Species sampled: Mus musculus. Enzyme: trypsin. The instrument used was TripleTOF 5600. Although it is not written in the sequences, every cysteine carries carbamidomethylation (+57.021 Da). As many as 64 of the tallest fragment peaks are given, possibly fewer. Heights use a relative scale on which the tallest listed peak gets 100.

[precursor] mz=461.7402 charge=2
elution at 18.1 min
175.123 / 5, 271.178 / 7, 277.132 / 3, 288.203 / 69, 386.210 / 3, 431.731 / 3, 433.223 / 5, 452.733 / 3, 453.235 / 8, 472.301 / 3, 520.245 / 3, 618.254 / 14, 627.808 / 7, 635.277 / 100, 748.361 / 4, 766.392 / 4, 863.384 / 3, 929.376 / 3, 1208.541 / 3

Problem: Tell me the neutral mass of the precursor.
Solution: With 1.00728 as the proton mass, (m/z − 1.00728) × 2 = 921.466 Da.

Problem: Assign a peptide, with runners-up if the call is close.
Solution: RFESDLR (confidence 90%)

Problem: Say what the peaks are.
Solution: 288.203 is y2, 433.223 is b3, 520.245 is b4, 635.277 is b5, 748.361 is b6, 271.178 is y2-NH3, 386.210 is y3-NH3, 618.254 is b5-NH3, 452.733 is precursor-H2O(2+), 453.235 is precursor-NH3(2+)

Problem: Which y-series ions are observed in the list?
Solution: y2.

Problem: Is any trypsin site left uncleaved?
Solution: The missed-cleavage count is 1, with no cut after R1.